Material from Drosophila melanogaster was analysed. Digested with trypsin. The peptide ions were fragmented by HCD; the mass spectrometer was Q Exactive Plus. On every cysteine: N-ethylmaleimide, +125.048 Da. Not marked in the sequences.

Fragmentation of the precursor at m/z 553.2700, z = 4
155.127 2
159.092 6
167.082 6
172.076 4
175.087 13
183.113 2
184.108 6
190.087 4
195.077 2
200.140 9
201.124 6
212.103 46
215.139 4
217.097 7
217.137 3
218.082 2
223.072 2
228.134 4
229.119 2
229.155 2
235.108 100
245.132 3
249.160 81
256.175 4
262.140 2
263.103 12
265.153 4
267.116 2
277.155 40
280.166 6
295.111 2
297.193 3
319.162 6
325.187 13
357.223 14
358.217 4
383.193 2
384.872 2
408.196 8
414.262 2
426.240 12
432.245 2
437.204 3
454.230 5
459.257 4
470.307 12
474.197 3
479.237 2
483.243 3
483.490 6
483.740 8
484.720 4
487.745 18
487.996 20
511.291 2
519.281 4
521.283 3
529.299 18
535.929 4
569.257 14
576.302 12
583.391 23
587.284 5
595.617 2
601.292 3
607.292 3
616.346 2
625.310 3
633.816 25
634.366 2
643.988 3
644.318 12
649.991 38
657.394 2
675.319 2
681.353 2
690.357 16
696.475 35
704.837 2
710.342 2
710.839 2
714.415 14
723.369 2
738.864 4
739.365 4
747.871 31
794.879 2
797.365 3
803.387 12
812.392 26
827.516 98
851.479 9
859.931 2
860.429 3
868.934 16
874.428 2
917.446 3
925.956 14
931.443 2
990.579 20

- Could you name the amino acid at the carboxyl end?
  It is lysine (K).

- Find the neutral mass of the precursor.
  M = (m/z − 1.00728) × 4 = 2209.051 Da.

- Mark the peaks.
  262.140 is y(2)+ +DK | 319.162 is y(3)+ +G | 432.245 is y(4)+ +L | 529.299 is y(5)+ +P | 265.153 is y(5)++ | 657.394 is y(6)+ +K | 714.415 is y(7)+ +G | 851.479 is y(8)+ +H | 426.240 is y(8)++ | 519.281 is y(9)++ +W | 576.302 is y(10)++ +N | 633.816 is y(11)++ +D | 690.357 is y(12)++ +L | 747.871 is y(13)++ +D | 812.392 is y(14)++ +E | 868.934 is y(15)++ +I | 925.956 is y(16)++ +N | 649.991 is y(17)+++ +P | 487.745 is y(17)++++ | 263.103 is b(2)+ +DF | 474.197 is b(4)+ +PN | 587.284 is b(5)+ +I | 511.291 is y(5)-H2O+ | 681.353 is y(12)-H2O++ | 738.864 is y(13)-H2O++ | 739.365 is y(13)-NH3++ | 803.387 is y(14)-H2O++ | 859.931 is y(15)-H2O++ | 860.429 is y(15)-NH3++ | 917.446 is y(16)-NH3++ | 235.108 is a(2)+ | 325.187 is int(PNI) | 383.193 is int(PLGD) | 454.230 is int(PNIE) | 569.257 is int(PNIED) | 159.092 is W immonium | 487.996 is y(17)++++ isotope

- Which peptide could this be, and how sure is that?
  #1 DFPNIEDLDNWHGKPLGDK (very strong)